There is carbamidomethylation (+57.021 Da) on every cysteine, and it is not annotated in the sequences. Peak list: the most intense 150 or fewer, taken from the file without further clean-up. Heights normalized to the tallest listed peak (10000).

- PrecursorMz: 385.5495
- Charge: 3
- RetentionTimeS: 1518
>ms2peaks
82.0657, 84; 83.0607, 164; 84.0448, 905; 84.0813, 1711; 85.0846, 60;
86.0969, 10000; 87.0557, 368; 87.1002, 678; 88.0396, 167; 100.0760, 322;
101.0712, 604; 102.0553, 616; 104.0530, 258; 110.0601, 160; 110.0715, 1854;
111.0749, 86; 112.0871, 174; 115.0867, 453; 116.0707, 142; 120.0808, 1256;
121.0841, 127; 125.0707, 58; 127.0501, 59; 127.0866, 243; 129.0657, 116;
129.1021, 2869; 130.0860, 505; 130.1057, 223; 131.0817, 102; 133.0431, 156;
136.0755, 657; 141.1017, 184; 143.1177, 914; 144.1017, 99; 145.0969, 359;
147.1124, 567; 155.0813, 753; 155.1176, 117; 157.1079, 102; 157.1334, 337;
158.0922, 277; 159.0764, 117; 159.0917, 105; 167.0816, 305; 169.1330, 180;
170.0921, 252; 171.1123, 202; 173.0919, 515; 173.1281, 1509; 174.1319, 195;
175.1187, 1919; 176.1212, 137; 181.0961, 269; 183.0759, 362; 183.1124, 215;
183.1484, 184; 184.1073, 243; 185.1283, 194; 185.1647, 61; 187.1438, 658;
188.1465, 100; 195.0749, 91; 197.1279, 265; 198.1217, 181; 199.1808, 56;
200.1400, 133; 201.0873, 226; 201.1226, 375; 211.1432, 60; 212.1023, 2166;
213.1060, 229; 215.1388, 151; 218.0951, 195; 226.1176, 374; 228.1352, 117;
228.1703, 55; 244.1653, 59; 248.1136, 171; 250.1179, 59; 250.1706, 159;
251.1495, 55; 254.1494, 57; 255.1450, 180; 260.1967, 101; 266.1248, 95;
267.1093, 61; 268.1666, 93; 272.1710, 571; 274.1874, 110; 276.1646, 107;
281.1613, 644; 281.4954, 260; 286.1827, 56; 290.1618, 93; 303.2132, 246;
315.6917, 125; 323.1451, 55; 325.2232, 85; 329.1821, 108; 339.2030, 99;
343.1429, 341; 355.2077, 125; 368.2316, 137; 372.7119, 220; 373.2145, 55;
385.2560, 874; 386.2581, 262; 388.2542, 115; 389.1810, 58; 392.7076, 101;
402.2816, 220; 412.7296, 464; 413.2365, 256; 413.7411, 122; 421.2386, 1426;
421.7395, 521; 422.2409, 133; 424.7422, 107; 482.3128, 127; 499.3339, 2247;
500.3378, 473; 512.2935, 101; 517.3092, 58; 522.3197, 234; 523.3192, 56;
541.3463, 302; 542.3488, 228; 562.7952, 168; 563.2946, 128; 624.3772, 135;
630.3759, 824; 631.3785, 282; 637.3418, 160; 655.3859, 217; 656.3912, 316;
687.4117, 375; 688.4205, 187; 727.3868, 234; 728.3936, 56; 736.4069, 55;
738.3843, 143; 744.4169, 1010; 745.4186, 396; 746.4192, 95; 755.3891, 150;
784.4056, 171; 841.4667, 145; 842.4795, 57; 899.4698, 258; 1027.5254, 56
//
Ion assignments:
175.1187  y1
303.2132  y2
402.2816  y3
499.3339  y4
250.1706  y4^2
630.3759  y5
315.6917  y5^2
744.4169  y6
372.7119  y6^2
841.4667  y7
421.2386  y7^2
281.1613  y7^3
201.0873  b2
157.1079  y1-18
158.0922  y1-17
482.3128  y4-17
727.3868  y6-17
412.7296  y7-17^2
183.0759  b2-18
102.0553  a1
173.0919  a2
157.1334  int(AL-28)
169.1330  int(PV-28)
183.1484  int(LP-28)
184.1073  int(PN-28)
185.1283  int(AL)
197.1279  int(PV)
211.1432  int(LP)
212.1023  int(PN)
228.1703  int(VK)
325.2232  int(PVK)
343.1429  int(PNM)
84.0448  imm E-18
84.0813  imm K-17
86.0969  imm L/I
87.0557  imm N
104.0530  imm M
112.0871  imm R-17
85.0846  imm K-17 isotope
87.1002  imm L/I isotope
176.1212  y1 isotope
213.1060  int(PN) isotope
281.4954  y7^3 isotope
373.2145  y6^2 isotope
421.7395  y7^2 isotope
422.2409  y7^2 2nd isotope
500.3378  y4 isotope
631.3785  y5 isotope
728.3936  y6-17 isotope
745.4186  y6 isotope
746.4192  y6 2nd isotope
Potential peptides:
#1 EALPNMPVKR	high, 99%
Modified residues: none | Molecular formula: C50H87N15O14S | Calculated mass: 1153.6278 Da | Precursor mass error: -0.9 ppm | Share of listed intensity explained: 55% | Bonds covered: 8 of 9 | Stretches of unproven order: E1-A2

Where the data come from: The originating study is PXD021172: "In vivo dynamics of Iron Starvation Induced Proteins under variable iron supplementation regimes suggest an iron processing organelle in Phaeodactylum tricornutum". Species of origin: Phaeodactylum tricornutum. The sample: material: cells. The digest was prepared with trypsin. Tandem mass spectra were obtained on Q Exactive Plus.